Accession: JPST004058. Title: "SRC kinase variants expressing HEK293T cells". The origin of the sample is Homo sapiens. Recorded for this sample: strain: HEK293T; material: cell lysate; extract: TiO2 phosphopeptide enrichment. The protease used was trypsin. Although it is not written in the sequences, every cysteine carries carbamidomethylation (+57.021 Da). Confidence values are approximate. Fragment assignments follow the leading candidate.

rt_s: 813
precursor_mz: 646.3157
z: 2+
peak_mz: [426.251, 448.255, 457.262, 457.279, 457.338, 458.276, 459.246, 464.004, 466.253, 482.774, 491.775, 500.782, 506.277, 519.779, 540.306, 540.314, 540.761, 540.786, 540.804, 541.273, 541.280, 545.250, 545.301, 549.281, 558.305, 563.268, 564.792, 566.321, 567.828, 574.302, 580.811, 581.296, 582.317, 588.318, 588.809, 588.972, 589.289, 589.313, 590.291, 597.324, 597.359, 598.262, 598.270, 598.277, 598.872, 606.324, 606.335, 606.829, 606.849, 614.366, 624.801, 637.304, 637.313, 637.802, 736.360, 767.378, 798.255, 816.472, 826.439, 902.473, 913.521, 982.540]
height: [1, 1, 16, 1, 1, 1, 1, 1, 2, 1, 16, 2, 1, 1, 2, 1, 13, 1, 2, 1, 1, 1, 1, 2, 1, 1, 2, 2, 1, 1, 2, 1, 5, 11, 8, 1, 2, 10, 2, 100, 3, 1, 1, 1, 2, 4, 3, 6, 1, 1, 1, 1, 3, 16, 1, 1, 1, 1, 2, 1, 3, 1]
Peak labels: 597.324 = precursor-H3PO4++, 491.775 = y9-H3PO4++, 457.262 = y8++, 637.802 = precursor-NH3++, 540.761 = y9++, 913.521 = y8, 540.306 = y10-H3PO4++, 589.289 = y10++, 637.304 = precursor-H2O++, 614.366 = y5, 736.360 = b7-H3PO4, 448.255 = y8-H2O++, 982.540 = y9-H3PO4, 816.472 = y7, 458.276 = y4
Ranking:
* NPS(+79.97)PTTRPVSR, 0.99
Error: +6.7 ppm; Share of listed intensity explained: 62%; Cleavages seen: 6 of 10; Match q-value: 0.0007; Order not fixed by the main ion series: P8-R11